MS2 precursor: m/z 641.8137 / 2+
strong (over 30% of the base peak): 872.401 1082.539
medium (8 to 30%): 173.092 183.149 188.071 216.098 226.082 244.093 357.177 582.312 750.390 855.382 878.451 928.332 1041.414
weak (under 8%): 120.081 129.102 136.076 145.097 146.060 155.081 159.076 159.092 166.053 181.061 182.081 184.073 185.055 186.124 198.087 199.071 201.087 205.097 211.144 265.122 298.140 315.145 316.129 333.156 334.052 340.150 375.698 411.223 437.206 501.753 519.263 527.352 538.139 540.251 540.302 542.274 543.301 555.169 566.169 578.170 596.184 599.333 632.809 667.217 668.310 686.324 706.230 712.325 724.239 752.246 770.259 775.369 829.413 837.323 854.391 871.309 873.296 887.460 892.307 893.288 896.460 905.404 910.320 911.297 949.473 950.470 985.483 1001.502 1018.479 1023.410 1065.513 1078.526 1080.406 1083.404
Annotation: [(1082.539, "y9"), (872.401, "y7"), (183.149, "internal-PL-CO"), (244.093, "internal-DQ"), (173.092, "a2"), (216.098, "internal-DQ-CO"), (855.382, "y7-NH3"), (540.251, "internal-PRNGD"), (211.144, "internal-PL"), (1065.513, "y9-NH3"), (985.483, "y8"), (950.470, "b9"), (1078.526, "b10"), (201.087, "b2"), (205.097, "y1"), (668.310, "internal-PRNGDQ"), (315.145, "y2-H2O"), (316.129, "y2-NH3"), (159.092, "immonium W"), (298.140, "b3"), (333.156, "y2"), (854.391, "y7-H2O"), (632.809, "prec-H2O++"), (411.223, "b4")]
Best candidate: AEPLPRNGDQW
Assignment confidence: 0.99
Calculated monoisotopic mass: 1281.6102 Da | Intensity explained: 63% | Bonds covered: 5 of 10 | Protein's organism: Homo sapiens | Neutral mass: 1281.613 Da | Residues the ladder does not order: A1-E2, P5-D9

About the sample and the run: Source species: Homo sapiens. Conditions of this sample: material: primary tumor tissue (sigmoid colon); clinical group: colon adenocarcinoma; extract: HLA class I peptides (W6/32 immunoprecipitation). Which protease was used? None; the peptides were measured undigested. The experiment used Orbitrap Ascend as its mass spectrometer.